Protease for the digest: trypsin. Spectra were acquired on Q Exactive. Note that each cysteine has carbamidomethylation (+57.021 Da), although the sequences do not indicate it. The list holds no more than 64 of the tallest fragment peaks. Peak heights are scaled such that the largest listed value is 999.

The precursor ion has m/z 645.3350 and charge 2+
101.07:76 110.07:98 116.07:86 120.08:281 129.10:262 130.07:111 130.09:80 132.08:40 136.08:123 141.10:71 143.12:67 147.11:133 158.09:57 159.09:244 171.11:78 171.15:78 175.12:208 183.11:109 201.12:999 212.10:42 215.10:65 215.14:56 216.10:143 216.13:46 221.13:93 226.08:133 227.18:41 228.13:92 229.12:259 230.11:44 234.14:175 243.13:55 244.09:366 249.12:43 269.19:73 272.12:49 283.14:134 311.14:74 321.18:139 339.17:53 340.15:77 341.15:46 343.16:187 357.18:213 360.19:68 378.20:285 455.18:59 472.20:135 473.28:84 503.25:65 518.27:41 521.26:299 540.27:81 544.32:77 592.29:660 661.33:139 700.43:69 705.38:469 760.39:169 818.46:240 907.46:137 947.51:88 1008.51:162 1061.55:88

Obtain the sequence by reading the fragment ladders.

A precursor at m/z 645.3350 with charge 2+ means a neutral mass of 1288.655 Da.

Take water plus a proton (19.018) as the start and read the y series from the C-terminus:
y1 147.11: +128.09 = K
y2 234.14: +87.03 = S
y3 321.18: +87.04 = S
y4 378.20: +57.02 = G
y5 521.26: +143.06 = E(+14.02)
y6 592.29: +71.03 = A
y7 705.38: +113.09 = L/I
y8 818.46: +113.08 = L/I
y9 947.51: +129.05 = E
y10 1061.55: +114.04 = N
Spacing between the final y ion and MH+: 228.11 = a gap that fits D + L/I, or E + V, or M + P (order open)

With a proton (1.007) as the starting point, the b ladder from the N-terminus reads:
b2 229.12: +228.11 = a gap that fits D + L/I, or E + V, or M + P (order open)
b3 343.16: +114.04 = N
b4 472.20: +129.04 = E

Partial sequence: [228.11 Da]NELLAE[Methyl]GSSK. L stands for leucine or isoleucine, which have the same mass.

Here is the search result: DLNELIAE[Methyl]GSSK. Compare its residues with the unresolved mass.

228.11 = DL (calculated 228.111)
Calculated mass 1288.651 Da; observed 1288.655 Da.

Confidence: 0.90
Fragment annotation: 129.10: y1-H2O | 130.09: y1-NH3 | 147.11: y1 | 201.12: a2 | 215.10: int AE[Methyl] | 215.14: int EL-CO | 216.10: int NE-CO | 216.13: y2-H2O | 226.08: int NE-H2O | 227.18: int LI | 228.13: int LN | 229.12: b2 | 234.14: y2 | 243.13: int EL | 244.09: int NE | 272.12: int AE[Methyl]G | 321.18: y3 | 339.17: int LNE-H2O | 343.16: b3 | 357.18: int LNE | 360.19: y4-H2O | 378.20: y4 | 455.18: b4-NH3 | 472.20: b4 | 503.25: y5-H2O | 521.26: y5 | 592.29: y6 | 705.38: y7 | 818.46: y8 | 947.51: y9 | 1061.55: y10